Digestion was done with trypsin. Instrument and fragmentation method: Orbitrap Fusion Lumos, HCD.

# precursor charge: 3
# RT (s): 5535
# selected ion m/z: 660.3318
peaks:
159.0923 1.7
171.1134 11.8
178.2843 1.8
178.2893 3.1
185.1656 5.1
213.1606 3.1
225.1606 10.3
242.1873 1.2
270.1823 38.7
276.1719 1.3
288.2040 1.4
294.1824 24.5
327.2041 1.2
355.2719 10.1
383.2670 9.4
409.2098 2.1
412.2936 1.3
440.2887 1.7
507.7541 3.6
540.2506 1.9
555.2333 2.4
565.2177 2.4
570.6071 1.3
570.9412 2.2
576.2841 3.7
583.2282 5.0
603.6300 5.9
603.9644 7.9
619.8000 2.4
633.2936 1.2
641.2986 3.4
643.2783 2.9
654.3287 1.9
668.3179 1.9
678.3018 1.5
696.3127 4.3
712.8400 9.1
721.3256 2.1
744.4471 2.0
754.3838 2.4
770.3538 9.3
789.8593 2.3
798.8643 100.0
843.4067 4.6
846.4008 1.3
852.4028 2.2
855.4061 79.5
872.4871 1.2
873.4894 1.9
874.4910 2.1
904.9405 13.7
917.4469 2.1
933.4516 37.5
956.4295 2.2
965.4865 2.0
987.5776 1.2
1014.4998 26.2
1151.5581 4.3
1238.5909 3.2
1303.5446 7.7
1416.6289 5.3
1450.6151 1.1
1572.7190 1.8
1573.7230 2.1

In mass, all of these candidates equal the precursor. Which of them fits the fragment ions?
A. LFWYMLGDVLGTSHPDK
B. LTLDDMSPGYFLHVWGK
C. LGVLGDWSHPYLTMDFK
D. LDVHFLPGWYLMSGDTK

Choice C, LGVLGDWSHPYLTMDFK.

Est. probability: 99%
Ions assigned: 294.18 is y2; 409.21 is y3; 540.25 is y4; 641.30 is y5; 754.38 is y6; 917.45 is y7; 1014.50 is y8; 507.75 is y8(2+); 1151.56 is y9; 576.28 is y9(2+); 1238.59 is y10; 619.80 is y10(2+); 712.84 is y11(2+); 770.35 is y12(2+); 798.86 is y13(2+); 855.41 is y14(2+); 570.61 is y14(3+); 904.94 is y15(2+); 603.63 is y15(3+); 933.45 is y16(2+); 171.11 is b2; 270.18 is b3; 383.27 is b4; 440.29 is b5; 965.49 is b9; 843.41 is b15(2+); 276.17 is y2-H2O; 789.86 is y13-H2O(2+); 846.40 is y14-H2O(2+); 242.19 is a3; 355.27 is a4; 412.29 is a5; 654.33 is p-H2O(3+); 185.17 is int. VL-CO; 213.16 is int. VL; 327.20 is int. GVLG; 721.33 is int. PYLTMD; 159.09 is imm(W); 570.94 is y14(3+) M+1; 603.96 is y15(3+) M+1